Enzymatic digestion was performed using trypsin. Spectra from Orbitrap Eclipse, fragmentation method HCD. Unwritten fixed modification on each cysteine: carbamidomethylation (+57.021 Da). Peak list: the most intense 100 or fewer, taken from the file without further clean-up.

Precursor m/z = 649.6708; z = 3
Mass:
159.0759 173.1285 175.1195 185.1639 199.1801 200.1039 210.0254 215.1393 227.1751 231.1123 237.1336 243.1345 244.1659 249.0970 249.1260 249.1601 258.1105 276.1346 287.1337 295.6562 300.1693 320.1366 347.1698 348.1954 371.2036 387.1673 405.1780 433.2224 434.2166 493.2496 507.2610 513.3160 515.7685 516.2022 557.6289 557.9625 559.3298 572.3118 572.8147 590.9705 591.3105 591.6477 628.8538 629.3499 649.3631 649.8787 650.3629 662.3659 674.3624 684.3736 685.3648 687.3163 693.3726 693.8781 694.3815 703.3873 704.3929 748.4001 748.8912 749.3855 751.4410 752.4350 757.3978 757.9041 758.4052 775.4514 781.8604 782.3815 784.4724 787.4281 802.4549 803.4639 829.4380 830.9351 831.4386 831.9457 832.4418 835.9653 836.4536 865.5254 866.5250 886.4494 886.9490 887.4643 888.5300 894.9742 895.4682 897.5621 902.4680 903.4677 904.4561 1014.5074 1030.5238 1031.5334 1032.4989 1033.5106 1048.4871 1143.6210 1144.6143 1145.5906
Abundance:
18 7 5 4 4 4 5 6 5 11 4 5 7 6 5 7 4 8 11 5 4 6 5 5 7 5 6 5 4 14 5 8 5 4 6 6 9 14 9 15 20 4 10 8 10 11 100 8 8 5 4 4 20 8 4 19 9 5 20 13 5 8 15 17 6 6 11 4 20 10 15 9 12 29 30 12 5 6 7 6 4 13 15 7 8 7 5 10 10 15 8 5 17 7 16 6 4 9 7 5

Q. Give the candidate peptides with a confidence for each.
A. SAQFQELLQDLDKQQR
ID confidence: very strong

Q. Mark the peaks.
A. b2 = 159.0759 | y1 = 175.1195 | b3 = 287.1337 | internal AQF = 347.1698 | internal FQE-H2O = 387.1673 | internal FQE = 405.1780 | y8-NH3++ = 507.2610 | y8++ = 515.7685 | y4 = 559.3298 | y9++ = 572.3118 | y9++ 13C = 572.8147 | y10++ = 628.8538 | y10++ 13C = 629.3499 | y5 = 674.3624 | y11-H2O++ = 684.3736 | y11++ = 693.3726 | y11++ 13C = 693.8781 | y11++ 13C2 = 694.3815 | y12-H2O++ = 748.4001 | y12-NH3++ = 748.8912 | y12++ = 757.3978 | y12++ 13C = 757.9041 | y12++ 13C2 = 758.4052 | y6 = 787.4281 | y13++ = 830.9351 | y13++ 13C = 831.4386 | y13++ 13C2 = 831.9457 | y13++ 13C3 = 832.4418 | y14-NH3++ = 886.4494 | y14-NH3++ 13C = 886.9490 | y14++ = 894.9742 | y14++ 13C = 895.4682 | y7 = 902.4680 | y8 = 1030.5238 | y8 13C = 1031.5334 | y9 = 1143.6210 | y9 13C = 1144.6143